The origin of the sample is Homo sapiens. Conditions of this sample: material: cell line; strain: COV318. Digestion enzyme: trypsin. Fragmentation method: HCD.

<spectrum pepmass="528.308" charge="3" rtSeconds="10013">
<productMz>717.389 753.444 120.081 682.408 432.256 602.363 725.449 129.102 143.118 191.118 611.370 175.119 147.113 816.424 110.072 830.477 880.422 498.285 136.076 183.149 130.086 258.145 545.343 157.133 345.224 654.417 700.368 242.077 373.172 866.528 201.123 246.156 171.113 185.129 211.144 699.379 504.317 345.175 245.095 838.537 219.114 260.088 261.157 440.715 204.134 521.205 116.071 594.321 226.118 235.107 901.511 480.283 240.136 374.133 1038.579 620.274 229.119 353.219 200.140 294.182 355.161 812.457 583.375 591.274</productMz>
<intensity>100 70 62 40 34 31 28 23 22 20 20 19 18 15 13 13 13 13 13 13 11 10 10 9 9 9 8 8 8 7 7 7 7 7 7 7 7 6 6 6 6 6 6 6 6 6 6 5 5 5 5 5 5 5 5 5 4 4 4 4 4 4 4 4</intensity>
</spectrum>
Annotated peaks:
175.119 → y(1)
246.156 → y(2)
345.224 → y(3)
432.256 → y(4)
545.343 → y(5)
602.363 → y(6)
717.389 → y(7)
830.477 → y(8)
901.511 → y(9)
498.285 → b(4)
611.370 → b(5)
682.408 → b(6)
753.444 → b(7)
866.528 → b(8)
1038.579 → b(10)
699.379 → y(7)-H2O
700.368 → y(7)-NH3
812.457 → y(8)-H2O
583.375 → a(5)
654.417 → a(6)
725.449 → a(7)
838.537 → a(8)
143.118 → internal-GL-CO
157.133 → internal-LA-CO
171.113 → internal-GL
183.149 → internal-PL-CO
185.129 → internal-LA
201.123 → internal-LS
211.144 → internal-PL
229.119 → internal-LN(deam)
240.136 → internal-GLS-H2O
258.145 → internal-GLS
373.172 → internal-N(deam)GLS
Rank 1: RPLMLAALN(deam)GLSVAR (prob. 99%)
Modified residues: deamidation on N9 | Elemental formula: C69H123N21O19S | Monoisotopic mass: 1581.9025 Da | Share of listed intensity explained: 64% | Cleavages seen: 11 of 14 | Protein's organism: Homo sapiens | Neutral mass: 1581.902 Da